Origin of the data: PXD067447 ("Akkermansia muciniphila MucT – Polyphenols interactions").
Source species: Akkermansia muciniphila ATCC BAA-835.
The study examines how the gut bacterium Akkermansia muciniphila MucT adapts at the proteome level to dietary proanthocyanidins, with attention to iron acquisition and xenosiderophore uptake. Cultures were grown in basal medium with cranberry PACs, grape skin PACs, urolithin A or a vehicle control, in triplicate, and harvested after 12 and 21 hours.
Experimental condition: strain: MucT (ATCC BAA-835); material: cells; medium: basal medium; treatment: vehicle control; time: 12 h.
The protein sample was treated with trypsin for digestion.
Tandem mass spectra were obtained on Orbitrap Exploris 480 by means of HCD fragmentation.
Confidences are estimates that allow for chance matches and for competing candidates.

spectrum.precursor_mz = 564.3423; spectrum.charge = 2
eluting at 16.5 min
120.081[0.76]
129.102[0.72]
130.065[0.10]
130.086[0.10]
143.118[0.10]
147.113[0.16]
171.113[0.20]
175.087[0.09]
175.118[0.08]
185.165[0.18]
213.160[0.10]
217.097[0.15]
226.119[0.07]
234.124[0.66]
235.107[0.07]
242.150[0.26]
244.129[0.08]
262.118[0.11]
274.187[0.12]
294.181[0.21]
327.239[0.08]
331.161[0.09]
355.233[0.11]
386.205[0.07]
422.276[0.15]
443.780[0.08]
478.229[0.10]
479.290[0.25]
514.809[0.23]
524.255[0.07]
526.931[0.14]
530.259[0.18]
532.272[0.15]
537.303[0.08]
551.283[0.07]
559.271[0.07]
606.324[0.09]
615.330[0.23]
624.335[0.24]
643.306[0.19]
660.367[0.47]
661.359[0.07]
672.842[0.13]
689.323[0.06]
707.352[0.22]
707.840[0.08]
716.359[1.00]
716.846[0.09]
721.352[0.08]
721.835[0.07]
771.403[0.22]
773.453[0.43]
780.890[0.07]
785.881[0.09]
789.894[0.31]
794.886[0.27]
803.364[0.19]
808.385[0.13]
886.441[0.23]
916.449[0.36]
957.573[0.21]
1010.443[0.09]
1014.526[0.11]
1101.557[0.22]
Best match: VAALIKEEVR (very high)
Calculated mass: 1126.6710 Da
Source protein: Dihydroxy-acid dehydratase (ilvD, B2UR52)
Organism: Akkermansia muciniphila
Residues whose order the peaks leave open: none
Matched peaks: 175.118 [y1+]; 274.187 [y2+]; 532.272 [y4+]; 660.367 [y5+]; 773.453 [y6+]; 957.573 [y8+]; 479.290 [y8++]; 514.809 [y9++]; 171.113 [b2+]; 242.150 [b3+]; 355.233 [b4+]; 386.205 [y3-NH3+]; 143.118 [a2+]; 327.239 [a4+]
Probably mixed in: NFSDKSKDFSDKFK/3 at m/z 564.95, with 147.113 [y1+]; 262.118 [b2+]; 294.181 [y2+]; 422.276 [y3+]; 537.303 [y4+]; 624.335 [y5+]; 771.403 [y6+]; 1014.526 [y8+]; 1101.557 [y9+]